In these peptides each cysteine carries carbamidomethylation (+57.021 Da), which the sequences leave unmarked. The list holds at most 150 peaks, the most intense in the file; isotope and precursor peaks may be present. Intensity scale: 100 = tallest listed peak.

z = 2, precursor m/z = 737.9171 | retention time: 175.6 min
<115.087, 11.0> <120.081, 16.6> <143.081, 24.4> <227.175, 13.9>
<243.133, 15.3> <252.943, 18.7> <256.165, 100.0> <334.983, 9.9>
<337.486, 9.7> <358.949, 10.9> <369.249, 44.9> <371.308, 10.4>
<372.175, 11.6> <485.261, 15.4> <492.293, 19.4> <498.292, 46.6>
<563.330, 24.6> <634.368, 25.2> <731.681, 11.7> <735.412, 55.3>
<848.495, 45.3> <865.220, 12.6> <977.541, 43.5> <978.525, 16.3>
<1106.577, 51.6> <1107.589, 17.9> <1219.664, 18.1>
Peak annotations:
492.293	y4
563.330	y5 +A
634.368	y6 +A
735.412	y7 +T
848.495	y8 +L
977.541	y9 +E
1106.577	y10 +E
1219.664	y11 +L
143.081	b1 +[+43.0058]-V
256.165	b2 +I
369.249	b3 +L
498.292	b4 +E
115.087	a1
227.175	int IL
243.133	int LE
372.175	int LEE
485.261	int ILEE
120.081	Imm-F
1107.589	y10 M+1
Matches:
* [+43.0058]-VILEELTAAGFLR - 90%
Calculated monoisotopic mass: 1473.8191 Da
Precursor error: +0.4 ppm
Explained intensity: 86%
Bond coverage: 9 of 12
Protein: Xaa-Pro dipeptidase (NEMVEDRAFT_v1g236342, A7RHF5)
Position in protein: 336-348
Taxon: Nematostella vectensis
Measured neutral mass: 1473.820 Da

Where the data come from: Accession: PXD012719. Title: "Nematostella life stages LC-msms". Origin (species): Nematostella vectensis. Peptides were generated by digestion with trypsin. Fragment spectra were generated by HCD and measured on Q Exactive.